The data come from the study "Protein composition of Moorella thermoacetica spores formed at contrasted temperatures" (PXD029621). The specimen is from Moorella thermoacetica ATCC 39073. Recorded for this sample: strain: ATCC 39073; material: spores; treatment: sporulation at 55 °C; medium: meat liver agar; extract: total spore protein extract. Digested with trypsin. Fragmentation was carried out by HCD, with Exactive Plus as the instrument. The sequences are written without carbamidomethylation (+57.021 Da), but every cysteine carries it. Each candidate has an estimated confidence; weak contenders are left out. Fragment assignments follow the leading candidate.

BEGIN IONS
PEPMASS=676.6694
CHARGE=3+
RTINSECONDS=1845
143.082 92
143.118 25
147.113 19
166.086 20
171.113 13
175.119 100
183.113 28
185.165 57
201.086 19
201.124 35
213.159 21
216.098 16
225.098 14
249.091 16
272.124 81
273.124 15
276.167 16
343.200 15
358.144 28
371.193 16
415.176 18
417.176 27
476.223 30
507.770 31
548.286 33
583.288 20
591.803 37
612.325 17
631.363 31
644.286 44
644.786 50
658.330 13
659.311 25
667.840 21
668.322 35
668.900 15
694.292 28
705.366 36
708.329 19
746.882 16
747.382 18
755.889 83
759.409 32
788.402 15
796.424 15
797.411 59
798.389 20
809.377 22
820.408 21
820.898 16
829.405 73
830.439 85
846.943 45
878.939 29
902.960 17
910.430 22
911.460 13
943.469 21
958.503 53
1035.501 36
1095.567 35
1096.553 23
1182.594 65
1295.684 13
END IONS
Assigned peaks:
175.119: y1
143.082: b2
755.889: y13 2+
272.124: b3
829.405: y14 2+
1182.594: y10
797.411: y14-CH4SO 2+
958.503: y8
846.943: y15-CH4SO 2+
591.803: y10 2+
705.366: y12 2+
1095.567: y9
201.124: int. IS
548.286: y9 2+
759.409: y6
878.939: y15 2+
183.113: int. IS-H2O
943.469: y16 2+
820.408: y14-H2O 2+
583.288: y10-NH3 2+
201.086: int. AE
747.382: y13-NH3 2+
249.091: int. M[Oxidation]T
820.898: y14-NH3 2+
371.193: b4
276.167: y2
216.098: int. TN
746.882: y13-H2O 2+
343.200: a4
225.098: int. SH
911.460: y16-CH4SO 2+
1295.684: y11
Possible identities:
* AAEVM[Oxidation]TNISHQAQNQLTR	very strong, 99%
Modified residues: oxidation on M5
Elemental formula: C82H138N28O30S
Calculated mass: 2026.9854 Da
Precursor error: +0.5 ppm
Explained intensity: 58%
Bond coverage: 12 of 17
Neutral mass: 2026.986 Da
Order not shown by the fragments: Q11-A12, Q13-L16